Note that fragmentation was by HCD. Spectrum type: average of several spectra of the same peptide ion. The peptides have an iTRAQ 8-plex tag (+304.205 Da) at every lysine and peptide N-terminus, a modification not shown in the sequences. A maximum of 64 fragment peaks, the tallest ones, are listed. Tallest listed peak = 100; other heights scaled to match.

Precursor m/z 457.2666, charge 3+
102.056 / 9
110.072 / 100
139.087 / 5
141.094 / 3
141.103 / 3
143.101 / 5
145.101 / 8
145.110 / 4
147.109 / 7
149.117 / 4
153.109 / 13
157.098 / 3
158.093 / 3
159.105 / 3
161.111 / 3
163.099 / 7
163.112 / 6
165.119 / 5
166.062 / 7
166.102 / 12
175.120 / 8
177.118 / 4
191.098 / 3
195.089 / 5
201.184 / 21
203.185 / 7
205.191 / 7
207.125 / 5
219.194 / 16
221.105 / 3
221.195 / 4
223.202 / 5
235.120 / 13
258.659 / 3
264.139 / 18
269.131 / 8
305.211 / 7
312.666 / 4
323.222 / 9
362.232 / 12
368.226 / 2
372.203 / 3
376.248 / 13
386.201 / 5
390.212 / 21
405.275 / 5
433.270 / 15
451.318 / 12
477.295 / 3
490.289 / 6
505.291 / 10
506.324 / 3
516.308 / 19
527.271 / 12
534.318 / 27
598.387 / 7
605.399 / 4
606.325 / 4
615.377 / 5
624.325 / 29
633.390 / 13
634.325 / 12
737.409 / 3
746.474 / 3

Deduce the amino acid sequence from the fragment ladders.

The 3+ precursor ion, m/z 457.2666, has neutral mass 1368.778 Da.

From the C-terminus, the y series, with water plus one proton (19.018) as its origin:
y1 175.120: +156.102 = R
y? 390.212: +215.092 = a gap that fits N + T, or Q + S (order open)
y? 527.271: +137.059 = H
y? 624.325: +97.054 = P
y? 737.409: +113.084 = L/I
Remainder from the last y ion to MH+: 632.38 = a gap that this step does not resolve

b ladder, read from the N-terminal end, beginning with a proton (1.007):
b1 362.232: +361.225 = G with the terminal +304.21
b2 433.270: +71.038 = A
b3 534.318: +101.048 = T
b4 633.390: +99.072 = V
b5 746.474: +113.084 = L/I

The steps fix GATVLPH(215.092 Da)R, where a mass stands for residues that they leave open. Leu and Ile weigh the same, so both are written L.

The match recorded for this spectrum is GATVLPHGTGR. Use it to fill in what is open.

The gap of 215.092 is GTG, calculated 215.091.
Total: 1368.778 Da calculated, 1368.778 Da from the precursor.

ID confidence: near certain, 99%
Explained peaks: 110.072 (immonium H), 624.325 (y6), 534.318 (b3), 390.212 (y4), 516.308 (b3-H2O), 264.139 (y5++), 433.270 (b2), 235.120 (internal PH), 633.390 (b4), 527.271 (y5), 362.232 (b1), 175.120 (y1), 305.211 (cleaved tag), 615.377 (b4-H2O), 405.275 (a2), 207.125 (internal PH-CO), 195.089 (internal HG), 605.399 (a4), 312.666 (y6++), 506.324 (a3), 737.409 (y7), 158.093 (y1-NH3), 746.474 (b5), 372.203 (y4-H2O)